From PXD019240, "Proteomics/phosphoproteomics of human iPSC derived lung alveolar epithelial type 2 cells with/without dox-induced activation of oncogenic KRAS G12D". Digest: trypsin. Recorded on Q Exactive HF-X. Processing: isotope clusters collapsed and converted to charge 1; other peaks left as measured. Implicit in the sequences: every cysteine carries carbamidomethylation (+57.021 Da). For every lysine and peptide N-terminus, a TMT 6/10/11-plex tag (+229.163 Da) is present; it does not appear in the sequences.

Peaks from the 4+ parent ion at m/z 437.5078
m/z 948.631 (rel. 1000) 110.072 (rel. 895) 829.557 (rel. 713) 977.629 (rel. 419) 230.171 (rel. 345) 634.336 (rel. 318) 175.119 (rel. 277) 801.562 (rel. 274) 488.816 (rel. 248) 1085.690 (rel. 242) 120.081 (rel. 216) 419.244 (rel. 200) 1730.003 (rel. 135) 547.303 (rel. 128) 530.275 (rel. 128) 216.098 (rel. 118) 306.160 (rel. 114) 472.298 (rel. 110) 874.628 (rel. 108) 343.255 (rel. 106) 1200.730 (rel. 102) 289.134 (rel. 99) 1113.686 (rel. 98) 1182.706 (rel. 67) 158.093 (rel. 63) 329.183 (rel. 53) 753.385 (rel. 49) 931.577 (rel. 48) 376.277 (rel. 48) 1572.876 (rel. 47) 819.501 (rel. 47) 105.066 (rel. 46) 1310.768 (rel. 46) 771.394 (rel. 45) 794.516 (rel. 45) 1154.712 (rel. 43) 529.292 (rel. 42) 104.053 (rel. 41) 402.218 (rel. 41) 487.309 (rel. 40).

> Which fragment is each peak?
175.119 y(1); 306.160 y(2); 419.244 y(3); 547.303 y(4); 634.336 y(5); 771.394 y(6); 343.255 b(1); 472.298 b(2); 829.557 b(3); 488.816 b(4)^2; 1113.686 b(5); 158.093 y(1)-NH3; 289.134 y(2)-NH3; 402.218 y(3)-NH3; 529.292 y(4)-H2O; 530.275 y(4)-NH3; 753.385 y(6)-H2O; 1182.706 b(6)-H2O; 1310.768 b(7)-H2O; 801.562 a(3); 1085.690 a(5); 216.098 internal SQ; 329.183 internal SQL; 487.309 internal EK; 104.053 Imm-M; 110.072 Imm-H; 120.081 Imm-F; 230.171 intact tag

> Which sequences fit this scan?
IEKFHSQLMR (firm)

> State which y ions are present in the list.
y1, y2, y3, y4, y5 and y6.

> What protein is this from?
Signal recognition particle 9 kDa protein (SRP9, P49458), residues 62 to 71.

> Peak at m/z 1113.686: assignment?
Assignment for m/z 1113.686: b(5), i.e. the first 5 residues (IEKFH), charge 1+.

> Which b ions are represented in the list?
b1, b2, b3, b4 and b5.